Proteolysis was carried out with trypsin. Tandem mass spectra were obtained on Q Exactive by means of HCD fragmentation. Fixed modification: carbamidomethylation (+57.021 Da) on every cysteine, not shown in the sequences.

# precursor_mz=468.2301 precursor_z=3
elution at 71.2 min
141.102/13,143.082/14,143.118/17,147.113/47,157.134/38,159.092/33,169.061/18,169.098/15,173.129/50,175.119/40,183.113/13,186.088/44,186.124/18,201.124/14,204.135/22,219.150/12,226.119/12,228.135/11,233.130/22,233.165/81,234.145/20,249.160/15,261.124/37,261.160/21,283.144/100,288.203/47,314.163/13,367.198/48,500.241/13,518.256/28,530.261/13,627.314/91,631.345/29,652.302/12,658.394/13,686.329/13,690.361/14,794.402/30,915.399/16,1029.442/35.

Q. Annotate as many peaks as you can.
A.
y1+ +K: 147.11
y2+ +S: 234.15
y4+ +HE: 500.24
y5+ +W: 686.33
y7+ +ND: 915.40
y8+ +N: 1029.44
b2+ +IF: 261.16
a2+: 233.17
immonium W: 159.09

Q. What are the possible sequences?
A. IFINNDWHESK, probability 99%

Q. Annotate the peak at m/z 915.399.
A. Assignment for m/z 915.399: y7+, i.e. the last 7 residues (NDWHESK), charge 1+.